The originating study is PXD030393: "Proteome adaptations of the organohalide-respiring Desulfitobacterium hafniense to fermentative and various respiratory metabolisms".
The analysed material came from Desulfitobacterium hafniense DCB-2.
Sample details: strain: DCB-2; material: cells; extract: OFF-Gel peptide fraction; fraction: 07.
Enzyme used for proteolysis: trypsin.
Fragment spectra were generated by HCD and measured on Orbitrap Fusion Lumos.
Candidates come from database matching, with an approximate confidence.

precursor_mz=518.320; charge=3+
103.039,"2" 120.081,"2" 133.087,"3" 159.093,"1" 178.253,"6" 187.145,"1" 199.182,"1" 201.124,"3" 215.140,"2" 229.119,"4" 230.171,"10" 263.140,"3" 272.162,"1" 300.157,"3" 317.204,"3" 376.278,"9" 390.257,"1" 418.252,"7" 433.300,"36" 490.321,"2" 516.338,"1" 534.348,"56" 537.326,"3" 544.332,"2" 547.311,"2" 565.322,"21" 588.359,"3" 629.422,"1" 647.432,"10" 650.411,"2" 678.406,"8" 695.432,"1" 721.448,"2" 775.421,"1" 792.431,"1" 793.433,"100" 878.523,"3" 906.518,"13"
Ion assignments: immonium F 120.081, internal IT-CO 187.145, internal LD-CO 201.124, internal IT 215.140, internal LD 229.119, cleaved tag 230.171, internal ITG 272.162, b1 317.204, y1 376.278, a2 390.257, b2 418.252, y2 433.300, y3-H2O 516.338, y3 534.348, a3 537.326, b3-H2O 547.311, b3 565.322, y4-H2O 629.422, y4 647.432, a4 650.411, b4 678.406, b5-H2O 775.421, b5 793.433, a6 878.523, b6 906.518
Top hit: [TMT6plex]-STFLDIITGK[TMT6plex] 99%
Calculated mass: 1551.9278 Da
Share of listed intensity explained: 91%
Bond coverage: 9 of 9
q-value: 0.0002
Neutral mass: 1551.938 Da
Order not fixed by the main ion series: none